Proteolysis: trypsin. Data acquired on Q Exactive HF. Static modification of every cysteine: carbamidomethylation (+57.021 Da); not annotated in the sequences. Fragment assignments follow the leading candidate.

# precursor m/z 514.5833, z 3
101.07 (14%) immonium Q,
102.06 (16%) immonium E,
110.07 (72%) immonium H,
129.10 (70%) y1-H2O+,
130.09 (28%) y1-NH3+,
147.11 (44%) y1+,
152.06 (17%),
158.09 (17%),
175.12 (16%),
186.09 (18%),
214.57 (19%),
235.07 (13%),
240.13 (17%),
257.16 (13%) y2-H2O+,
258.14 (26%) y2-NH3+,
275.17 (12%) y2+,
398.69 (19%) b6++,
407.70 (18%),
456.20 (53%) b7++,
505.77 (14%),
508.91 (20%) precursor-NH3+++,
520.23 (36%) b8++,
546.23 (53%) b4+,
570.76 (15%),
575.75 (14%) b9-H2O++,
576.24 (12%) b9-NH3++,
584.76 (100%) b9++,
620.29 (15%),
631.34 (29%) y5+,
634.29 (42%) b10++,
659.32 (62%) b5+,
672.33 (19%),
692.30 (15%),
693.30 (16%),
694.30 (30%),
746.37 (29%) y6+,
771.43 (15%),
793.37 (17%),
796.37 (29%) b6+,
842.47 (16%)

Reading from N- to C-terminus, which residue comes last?
The residue is lysine (K).

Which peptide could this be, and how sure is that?
RMEELHN[Deamidated]QEVQK
Assignment confidence: near certain, 98%

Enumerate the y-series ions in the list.
y1, y2, y5 and y6.

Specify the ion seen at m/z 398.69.
m/z 398.69 corresponds to b6++, i.e. the first 6 residues (RMEELH), charge 2+.